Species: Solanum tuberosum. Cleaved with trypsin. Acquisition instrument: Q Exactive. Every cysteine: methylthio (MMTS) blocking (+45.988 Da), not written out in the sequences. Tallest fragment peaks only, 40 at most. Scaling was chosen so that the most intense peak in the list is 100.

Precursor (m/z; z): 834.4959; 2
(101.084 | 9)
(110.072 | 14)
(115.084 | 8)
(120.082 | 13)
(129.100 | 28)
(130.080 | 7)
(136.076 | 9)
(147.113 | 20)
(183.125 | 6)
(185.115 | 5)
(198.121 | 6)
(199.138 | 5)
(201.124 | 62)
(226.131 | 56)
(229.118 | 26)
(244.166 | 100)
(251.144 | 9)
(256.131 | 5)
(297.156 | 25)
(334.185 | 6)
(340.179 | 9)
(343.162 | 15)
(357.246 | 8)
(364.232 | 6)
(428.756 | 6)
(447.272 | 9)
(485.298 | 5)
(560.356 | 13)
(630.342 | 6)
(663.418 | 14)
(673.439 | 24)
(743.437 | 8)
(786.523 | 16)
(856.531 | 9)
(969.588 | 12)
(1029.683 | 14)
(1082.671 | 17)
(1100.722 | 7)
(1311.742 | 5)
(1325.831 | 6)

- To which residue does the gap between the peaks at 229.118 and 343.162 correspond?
  Between the peaks lies a gap of 114.044, matching asparagine (N), for which the residue mass is 114.043.

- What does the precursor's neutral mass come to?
  Neutral mass = 2 × (m/z − 1.00728) = 1666.977 Da.

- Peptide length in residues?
  Its length is 15 residues.

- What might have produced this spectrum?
  - DINPQAPVHILLIPK (99%)

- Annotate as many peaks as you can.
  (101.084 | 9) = ?
(110.072 | 14) = immonium H
(115.084 | 8) = ?
(120.082 | 13) = ?
(129.100 | 28) = ?
(130.080 | 7) = ?
(136.076 | 9) = ?
(147.113 | 20) = y1
(183.125 | 6) = ?
(185.115 | 5) = ?
(198.121 | 6) = ?
(199.138 | 5) = ?
(201.124 | 62) = a2
(226.131 | 56) = ?
(229.118 | 26) = b2
(244.166 | 100) = y2
(251.144 | 9) = ?
(256.131 | 5) = ?
(297.156 | 25) = int. PQA
(334.185 | 6) = int. PVH
(340.179 | 9) = ?
(343.162 | 15) = b3
(357.246 | 8) = y3
(364.232 | 6) = int. HIL
(428.756 | 6) = ?
(447.272 | 9) = int. PVHI
(485.298 | 5) = ?
(560.356 | 13) = int. PVHIL
(630.342 | 6) = ?
(663.418 | 14) = y12(2+)
(673.439 | 24) = int. PVHILL
(743.437 | 8) = ?
(786.523 | 16) = ?
(856.531 | 9) = ?
(969.588 | 12) = ?
(1029.683 | 14) = y9
(1082.671 | 17) = ?
(1100.722 | 7) = y10
(1311.742 | 5) = b12
(1325.831 | 6) = y12

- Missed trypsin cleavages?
  No, none.

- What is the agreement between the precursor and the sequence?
  Calculated m/z: 834.4958; error: +0.1 ppm.